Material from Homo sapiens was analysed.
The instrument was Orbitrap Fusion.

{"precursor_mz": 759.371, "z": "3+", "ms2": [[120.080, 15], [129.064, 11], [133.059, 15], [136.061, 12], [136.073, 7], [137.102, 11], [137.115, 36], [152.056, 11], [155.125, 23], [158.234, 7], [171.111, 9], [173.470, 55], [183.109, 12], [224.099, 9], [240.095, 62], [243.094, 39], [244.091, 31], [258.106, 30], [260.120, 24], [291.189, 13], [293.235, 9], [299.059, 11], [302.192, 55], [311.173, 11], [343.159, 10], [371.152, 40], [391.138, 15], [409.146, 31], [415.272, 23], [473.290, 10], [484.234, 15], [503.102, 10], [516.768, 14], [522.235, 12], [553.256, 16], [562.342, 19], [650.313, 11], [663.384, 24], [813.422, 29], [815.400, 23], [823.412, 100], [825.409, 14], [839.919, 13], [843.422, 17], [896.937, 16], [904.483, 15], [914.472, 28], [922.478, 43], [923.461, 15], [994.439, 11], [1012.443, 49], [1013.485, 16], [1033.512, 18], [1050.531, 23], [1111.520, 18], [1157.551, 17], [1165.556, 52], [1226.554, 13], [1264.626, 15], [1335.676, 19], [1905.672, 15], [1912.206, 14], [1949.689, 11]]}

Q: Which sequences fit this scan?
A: {"(+42.01)-AEQLS(+79.97)PGK(+8.01)AVDQVC(+57.02)TFLFK(+8.01)": "99%"}

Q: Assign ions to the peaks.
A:
ion	m/z
y1	155.125
y2	302.192
y3	415.272
y4	562.342
y5	663.384
y6	823.412
y7	922.478
y8	1050.531
y9	1165.556
y10	1264.626
y11	1335.676
y14^2	813.422
y15^2	896.937
b2	243.094
b3	371.152
b4	484.234
b9	1012.443
b10	1111.520
b11	1226.554
y1-18	137.115
y7-18	904.483
y8-17	1033.512
y8-18^2	516.768
b5-98	553.256
b6-98	650.313
b8-98	843.422
b9-98	914.472
b9-18	994.439
a3	343.159
AV internal	171.111
EQ-18 internal	240.095
DQ internal	244.091
EQ internal	258.106
PGK(+8.01) internal	291.189
QLS(+79.97)-18 internal	391.138
QLS(+79.97) internal	409.146
C(+57.02)TFL internal	522.235
F immonium	120.080